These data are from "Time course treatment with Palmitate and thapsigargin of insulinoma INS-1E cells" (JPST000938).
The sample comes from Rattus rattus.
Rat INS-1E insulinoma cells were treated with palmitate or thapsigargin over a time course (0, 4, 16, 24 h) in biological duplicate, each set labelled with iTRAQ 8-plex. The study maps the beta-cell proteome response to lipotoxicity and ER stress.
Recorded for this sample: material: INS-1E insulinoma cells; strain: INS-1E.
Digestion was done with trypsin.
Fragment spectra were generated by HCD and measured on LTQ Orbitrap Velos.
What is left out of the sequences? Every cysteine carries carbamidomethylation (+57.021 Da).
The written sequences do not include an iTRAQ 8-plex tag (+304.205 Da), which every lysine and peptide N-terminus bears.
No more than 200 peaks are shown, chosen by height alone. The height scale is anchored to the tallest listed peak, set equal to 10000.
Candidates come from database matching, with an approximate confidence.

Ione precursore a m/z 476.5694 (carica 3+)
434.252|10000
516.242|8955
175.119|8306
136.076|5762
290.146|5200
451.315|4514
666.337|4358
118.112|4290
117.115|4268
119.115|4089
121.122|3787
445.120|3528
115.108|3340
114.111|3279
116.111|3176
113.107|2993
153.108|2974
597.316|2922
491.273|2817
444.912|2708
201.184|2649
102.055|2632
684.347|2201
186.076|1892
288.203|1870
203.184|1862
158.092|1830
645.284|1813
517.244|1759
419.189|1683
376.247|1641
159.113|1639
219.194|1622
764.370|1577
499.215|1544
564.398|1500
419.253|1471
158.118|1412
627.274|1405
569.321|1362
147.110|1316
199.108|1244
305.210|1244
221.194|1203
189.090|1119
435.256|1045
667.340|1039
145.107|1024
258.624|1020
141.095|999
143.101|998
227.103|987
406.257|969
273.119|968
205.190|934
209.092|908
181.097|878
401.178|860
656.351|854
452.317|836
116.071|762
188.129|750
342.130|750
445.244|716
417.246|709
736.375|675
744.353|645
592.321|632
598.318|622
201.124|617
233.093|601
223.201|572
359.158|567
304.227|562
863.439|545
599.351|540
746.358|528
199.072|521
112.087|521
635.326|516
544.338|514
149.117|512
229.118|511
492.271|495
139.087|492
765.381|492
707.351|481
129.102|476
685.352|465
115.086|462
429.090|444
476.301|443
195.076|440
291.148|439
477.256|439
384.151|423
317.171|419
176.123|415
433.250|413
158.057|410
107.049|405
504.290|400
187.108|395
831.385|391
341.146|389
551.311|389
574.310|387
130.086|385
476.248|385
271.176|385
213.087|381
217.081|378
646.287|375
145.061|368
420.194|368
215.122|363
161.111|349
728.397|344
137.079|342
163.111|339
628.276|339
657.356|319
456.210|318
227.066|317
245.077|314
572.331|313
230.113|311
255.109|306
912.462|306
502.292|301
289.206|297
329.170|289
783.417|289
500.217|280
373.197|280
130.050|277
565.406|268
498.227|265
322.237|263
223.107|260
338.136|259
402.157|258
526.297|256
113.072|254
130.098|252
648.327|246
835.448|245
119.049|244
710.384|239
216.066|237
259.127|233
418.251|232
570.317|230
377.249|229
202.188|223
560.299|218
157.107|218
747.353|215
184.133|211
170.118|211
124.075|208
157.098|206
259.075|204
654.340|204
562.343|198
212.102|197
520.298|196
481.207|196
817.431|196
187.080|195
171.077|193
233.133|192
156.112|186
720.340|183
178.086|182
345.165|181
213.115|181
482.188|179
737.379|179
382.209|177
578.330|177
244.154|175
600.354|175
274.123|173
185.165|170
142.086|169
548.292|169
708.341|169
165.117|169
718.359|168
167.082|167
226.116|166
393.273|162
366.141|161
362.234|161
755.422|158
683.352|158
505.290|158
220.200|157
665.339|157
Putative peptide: EYSVEPEDR
Assignment confidence: very strong, 99%
Mods: only the fixed ones; Precursor error: -1.3 ppm; Explained intensity: 59%; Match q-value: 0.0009; Observed mass: 1426.686 Da; Order not shown by the fragments: none
Peak annotations:
434.252	b_1
516.242	y_4
175.119	y_1
136.076	imm. Y
290.146	y_2
666.337	b_3-H2O
118.112	tag reporter
117.115	tag reporter
119.115	tag reporter
121.122	tag reporter
115.108	tag reporter
114.111	tag reporter
116.111	tag reporter
113.107	tag reporter
597.316	b_2
102.055	imm. E
684.347	b_3
158.092	y_1-NH3
645.284	y_5
517.244	y_4 isotope
419.189	y_3
159.113	internal-SV-CO
499.215	y_4-NH3
627.274	y_5-H2O
569.321	a_2
199.108	internal-EP-CO
305.210	tag ion
435.256	b_1 isotope
667.340	b_3-H2O isotope
258.624	y_4++
227.103	internal-EP
406.257	a_1
273.119	y_2-NH3
209.092	internal-EP-H2O
401.178	y_3-H2O
656.351	a_3
342.130	internal-PED
744.353	y_6
598.318	b_2 isotope
201.124	internal-VE-CO
112.087	imm. R-NH3
229.118	internal-VE
685.352	b_3 isotope
291.148	y_2 isotope
176.123	y_1 isotope
187.108	internal-SV
831.385	y_7
217.081	internal-ED-CO
646.287	y_5 isotope
420.194	y_3 isotope
137.079	imm. Y isotope
628.276	y_5-H2O isotope
657.356	a_3 isotope
227.066	internal-ED-H2O
245.077	internal-ED
912.462	b_5
783.417	b_4
500.217	y_4-NH3 isotope
498.227	y_4-H2O
259.127	y_4++ isotope
570.317	a_2 isotope
157.107	y_1-H2O
274.123	y_2-NH3 isotope
755.422	a_4